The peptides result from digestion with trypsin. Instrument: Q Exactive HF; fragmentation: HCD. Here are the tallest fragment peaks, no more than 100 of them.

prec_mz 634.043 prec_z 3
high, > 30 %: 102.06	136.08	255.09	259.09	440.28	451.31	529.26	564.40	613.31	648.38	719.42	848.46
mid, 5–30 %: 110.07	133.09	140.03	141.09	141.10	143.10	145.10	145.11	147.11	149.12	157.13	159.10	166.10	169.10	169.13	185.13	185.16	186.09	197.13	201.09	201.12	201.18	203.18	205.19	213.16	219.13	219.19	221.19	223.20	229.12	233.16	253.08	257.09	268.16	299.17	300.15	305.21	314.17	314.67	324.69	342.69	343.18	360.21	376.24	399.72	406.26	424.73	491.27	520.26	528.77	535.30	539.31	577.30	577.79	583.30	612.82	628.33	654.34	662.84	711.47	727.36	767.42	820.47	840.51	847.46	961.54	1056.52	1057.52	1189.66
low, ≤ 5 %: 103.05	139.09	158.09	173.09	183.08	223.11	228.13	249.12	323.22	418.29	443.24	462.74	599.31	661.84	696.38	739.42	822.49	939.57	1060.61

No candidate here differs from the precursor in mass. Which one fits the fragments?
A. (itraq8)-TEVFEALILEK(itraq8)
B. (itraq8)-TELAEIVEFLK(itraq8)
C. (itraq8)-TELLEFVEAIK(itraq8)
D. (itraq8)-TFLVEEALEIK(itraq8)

(itraq8)-TELAEIVEFLK(itraq8), listed as B. The counts of b and y ions that match are 3 for A, 13 for B, 5 for C and 3 for D.

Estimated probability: 99%
Ions assigned: 102.06 imm(E), 406.26 b1, 451.31 y1, 535.30 b2, 564.40 y2, 648.38 b3, 711.47 y3, 719.42 b4, 739.42 y10-NH3^2, 820.47 a5, 822.49 y4-H2O, 840.51 y4, 848.46 b5, 939.57 y5, 961.54 b6, 1060.61 b7, 1189.66 b8